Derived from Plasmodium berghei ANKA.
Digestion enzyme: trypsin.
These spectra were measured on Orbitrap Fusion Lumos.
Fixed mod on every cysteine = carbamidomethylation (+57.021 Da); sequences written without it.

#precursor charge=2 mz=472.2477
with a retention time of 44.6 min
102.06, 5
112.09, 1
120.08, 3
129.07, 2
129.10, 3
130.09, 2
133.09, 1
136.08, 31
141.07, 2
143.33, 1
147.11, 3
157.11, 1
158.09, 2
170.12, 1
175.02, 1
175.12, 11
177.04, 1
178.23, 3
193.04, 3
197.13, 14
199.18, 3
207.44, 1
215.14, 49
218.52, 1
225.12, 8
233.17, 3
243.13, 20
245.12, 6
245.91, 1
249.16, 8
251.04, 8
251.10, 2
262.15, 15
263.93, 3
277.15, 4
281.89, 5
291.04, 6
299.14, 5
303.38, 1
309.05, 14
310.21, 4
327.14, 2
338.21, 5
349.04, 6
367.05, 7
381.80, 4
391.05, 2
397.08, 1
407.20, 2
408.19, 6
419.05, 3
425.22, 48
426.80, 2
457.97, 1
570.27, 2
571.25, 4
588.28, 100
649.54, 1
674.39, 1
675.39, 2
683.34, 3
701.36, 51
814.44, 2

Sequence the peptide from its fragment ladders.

Taking the precursor at m/z 472.2477 with its charge of 2+, we get a neutral mass of 942.481 Da.

From a start of water plus a proton (19.018), the y ions read from the C-terminal end:
y1 175.12: +156.10 = R
y2 262.15: +87.03 = S
y3 425.22: +163.07 = Y
y4 588.28: +163.06 = Y
y5 701.36: +113.08 = L/I
y6 814.44: +113.08 = L/I
From the end of the y ladder to the whole peptide (MH+): 129.05 = E

The peptide comes out as ELIYYSR, calculated mass 942.481 Da. These steps cannot tell L from I.

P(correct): 0.99
Assigned peaks: a1 (102.06); imm(R-NH3) (112.09); imm(Y) (136.08); y1-H2O (157.11); y1-NH3 (158.09); y1 (175.12); a2 (215.14); b2-H2O (225.12); b2 (243.13); y2-NH3 (245.12); int IY-CO (249.16); int YS (251.10); y2 (262.15); int IY (277.15); int YY-CO (299.14); int YY (327.14); b3-H2O (338.21); y3-H2O (407.20); y3-NH3 (408.19); y3 (425.22); y4-H2O (570.27); y4-NH3 (571.25); y4 (588.28); y5 (701.36); y6 (814.44)